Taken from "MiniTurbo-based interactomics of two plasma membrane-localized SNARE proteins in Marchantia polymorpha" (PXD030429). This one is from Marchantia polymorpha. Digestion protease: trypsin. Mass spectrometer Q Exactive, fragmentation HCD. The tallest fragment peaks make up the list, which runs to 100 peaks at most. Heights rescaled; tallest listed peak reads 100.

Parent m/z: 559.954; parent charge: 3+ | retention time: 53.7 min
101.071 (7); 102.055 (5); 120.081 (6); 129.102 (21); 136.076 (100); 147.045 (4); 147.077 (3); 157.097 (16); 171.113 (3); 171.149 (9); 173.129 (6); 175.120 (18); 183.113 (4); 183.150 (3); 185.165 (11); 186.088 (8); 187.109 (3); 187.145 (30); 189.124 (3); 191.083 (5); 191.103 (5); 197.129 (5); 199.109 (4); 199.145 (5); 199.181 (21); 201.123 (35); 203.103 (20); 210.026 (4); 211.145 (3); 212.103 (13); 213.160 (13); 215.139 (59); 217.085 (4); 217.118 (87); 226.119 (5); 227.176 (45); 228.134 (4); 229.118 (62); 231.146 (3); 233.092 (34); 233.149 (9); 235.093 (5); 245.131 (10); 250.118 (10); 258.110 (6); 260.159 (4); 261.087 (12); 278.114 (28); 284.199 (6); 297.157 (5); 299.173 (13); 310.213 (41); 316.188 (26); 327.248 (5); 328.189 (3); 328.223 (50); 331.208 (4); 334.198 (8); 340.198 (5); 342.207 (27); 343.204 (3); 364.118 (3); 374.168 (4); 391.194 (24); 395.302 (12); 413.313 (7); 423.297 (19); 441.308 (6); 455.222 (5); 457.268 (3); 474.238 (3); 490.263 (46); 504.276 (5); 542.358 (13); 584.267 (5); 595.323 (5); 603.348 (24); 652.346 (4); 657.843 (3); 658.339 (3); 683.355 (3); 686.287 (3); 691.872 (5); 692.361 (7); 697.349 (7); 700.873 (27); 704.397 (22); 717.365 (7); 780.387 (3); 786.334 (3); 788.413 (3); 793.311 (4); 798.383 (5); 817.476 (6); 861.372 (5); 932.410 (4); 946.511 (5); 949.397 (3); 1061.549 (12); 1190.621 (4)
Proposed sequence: YNPNKDELTIVSER (secure)
Elemental formula: C72H116N20O26
Bond coverage: 11 of 13
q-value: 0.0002
Order not shown by the fragments: Y1-N2, S12-E13
Matched peaks: 175.12 y1, 391.19 y3, 490.26 y4, 603.35 y5, 704.40 y6, 817.48 y7, 946.51 y8, 1061.55 y9, 595.32 y10^2, 652.35 y11^2, 700.87 y12^2, 278.11 b2, 861.37 b7, 374.17 y3-NH3, 691.87 y12-H2O^2, 692.36 y12-NH3^2, 261.09 b2-NH3, 250.12 a2, 310.21 internal-LTI-H2O, 328.22 internal-LTI, 340.20 internal-PNK, 455.22 internal-PNKD, 457.27 internal-ELTI, 584.27 internal-PNKDE, 697.35 internal-PNKDEL, 102.06 Imm-E, 136.08 Imm-Y